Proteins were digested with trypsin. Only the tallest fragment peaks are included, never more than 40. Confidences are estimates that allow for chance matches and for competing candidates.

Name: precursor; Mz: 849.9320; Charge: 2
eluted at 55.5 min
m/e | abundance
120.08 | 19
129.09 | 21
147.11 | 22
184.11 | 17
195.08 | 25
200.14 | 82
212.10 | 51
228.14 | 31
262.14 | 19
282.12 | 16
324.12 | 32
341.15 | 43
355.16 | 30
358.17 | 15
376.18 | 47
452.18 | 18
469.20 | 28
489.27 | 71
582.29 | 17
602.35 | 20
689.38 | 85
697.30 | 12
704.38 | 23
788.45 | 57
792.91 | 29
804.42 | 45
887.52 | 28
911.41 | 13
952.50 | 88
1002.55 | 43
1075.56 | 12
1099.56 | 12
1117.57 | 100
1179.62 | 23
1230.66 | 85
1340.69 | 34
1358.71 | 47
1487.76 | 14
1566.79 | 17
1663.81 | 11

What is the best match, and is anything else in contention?
NPEQLDDVVSILNDK 99%

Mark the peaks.
| m/z | ion |
|---|---|
| 147.11 | y1 |
| 262.14 | y2 |
| 376.18 | y3 |
| 489.27 | y4 |
| 602.35 | y5 |
| 689.38 | y6 |
| 788.45 | y7 |
| 887.52 | y8 |
| 1002.55 | y9 |
| 1117.57 | y10 |
| 1230.66 | y11 |
| 1358.71 | y12 |
| 1487.76 | y13 |
| 792.91 | y14++ |
| 212.10 | b2 |
| 469.20 | b4 |
| 582.29 | b5 |
| 911.41 | b8 |
| 358.17 | y3-H2O |
| 1099.56 | y10-H2O |
| 1566.79 | y14-H2O |
| 195.08 | b2-NH3 |
| 324.12 | b3-NH3 |
| 452.18 | b4-NH3 |
| 184.11 | a2 |
| 200.14 | internal LN-CO |
| 228.14 | internal LN |
| 355.16 | internal PEQ |

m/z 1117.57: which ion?
Peak m/z 1117.57 -> y10: the last 10 residues (DDVVSILNDK), charge 1+.

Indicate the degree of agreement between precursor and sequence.
The computed m/z is 849.9309; the error is therefore +1.3 ppm.

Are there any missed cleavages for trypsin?
None present.

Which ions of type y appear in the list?
y1, y2, y3, y4, y5, y6, y7, y8, y9, y10, y11, y12, y13 and y14.